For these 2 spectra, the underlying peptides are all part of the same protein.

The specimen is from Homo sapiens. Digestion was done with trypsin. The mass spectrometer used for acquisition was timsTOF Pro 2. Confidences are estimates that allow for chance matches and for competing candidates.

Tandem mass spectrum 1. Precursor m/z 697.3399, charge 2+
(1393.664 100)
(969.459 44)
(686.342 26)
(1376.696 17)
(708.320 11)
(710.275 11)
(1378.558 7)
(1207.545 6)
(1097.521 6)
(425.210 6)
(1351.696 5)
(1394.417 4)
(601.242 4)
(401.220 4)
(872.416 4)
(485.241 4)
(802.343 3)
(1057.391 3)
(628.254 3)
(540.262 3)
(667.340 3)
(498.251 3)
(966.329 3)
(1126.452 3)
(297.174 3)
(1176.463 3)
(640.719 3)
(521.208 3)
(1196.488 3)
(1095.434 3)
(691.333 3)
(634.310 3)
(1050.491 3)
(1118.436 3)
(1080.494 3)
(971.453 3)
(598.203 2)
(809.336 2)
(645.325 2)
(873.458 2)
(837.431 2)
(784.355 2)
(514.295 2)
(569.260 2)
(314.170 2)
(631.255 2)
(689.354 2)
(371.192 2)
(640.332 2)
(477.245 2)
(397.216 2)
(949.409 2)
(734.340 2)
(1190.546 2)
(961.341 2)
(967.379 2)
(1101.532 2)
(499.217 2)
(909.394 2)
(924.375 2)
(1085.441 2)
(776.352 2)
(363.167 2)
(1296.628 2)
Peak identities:
| m/z | ion |
|---|---|
| 401.220 | y3 +PER |
| 686.342 | y6 +PST |
| 872.416 | y8 +AD |
| 969.459 | y9 +P |
| 485.241 | y9(2+) |
| 1097.521 | y10 +Q |
| 1296.628 | y12 +AQ |
| 425.210 | b4 |
| 708.320 | b7 +PAD |
| 784.355 | y7-NH3 |
| 1080.494 | y10-NH3 |
| 540.262 | y10-H2O(2+) |
| 397.216 | a4 |
| 1393.664 | precursor |
| 569.260 | int. PADPST |
Matches: {"PAQQPADPSTPER": "99%"}

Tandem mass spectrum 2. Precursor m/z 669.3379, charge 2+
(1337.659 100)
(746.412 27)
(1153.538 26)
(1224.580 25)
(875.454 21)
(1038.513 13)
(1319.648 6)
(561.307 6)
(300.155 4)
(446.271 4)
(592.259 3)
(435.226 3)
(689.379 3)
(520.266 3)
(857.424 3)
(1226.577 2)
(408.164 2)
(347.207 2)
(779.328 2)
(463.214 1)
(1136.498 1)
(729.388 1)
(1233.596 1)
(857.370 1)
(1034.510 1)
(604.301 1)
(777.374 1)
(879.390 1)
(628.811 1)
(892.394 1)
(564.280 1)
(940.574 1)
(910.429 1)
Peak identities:
| m/z | ion |
|---|---|
| 347.207 | y3 +ATR |
| 446.271 | y4 +V |
| 561.307 | y5 +D |
| 746.412 | y7 +GK |
| 875.454 | y8 +E |
| 1038.513 | y9 +Y |
| 1153.538 | y10 +D |
| 1224.580 | y11 +A |
| 300.155 | b3 +LAD |
| 463.214 | b4 +Y |
| 592.259 | b5 +E |
| 777.374 | b7 +GK |
| 892.394 | b8 +D |
| 729.388 | y7-NH3 |
| 1337.659 | precursor |
Matches: {"LADYEGKDVATR": "99%"}

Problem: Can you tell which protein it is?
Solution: Zinc finger protein 185 (ZNF185, O15231).

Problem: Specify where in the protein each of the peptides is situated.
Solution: LADYEGKDVATR (405-416), PAQQPADPSTPER (438-450).

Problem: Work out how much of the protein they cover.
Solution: 25 out of 689 residues (4%).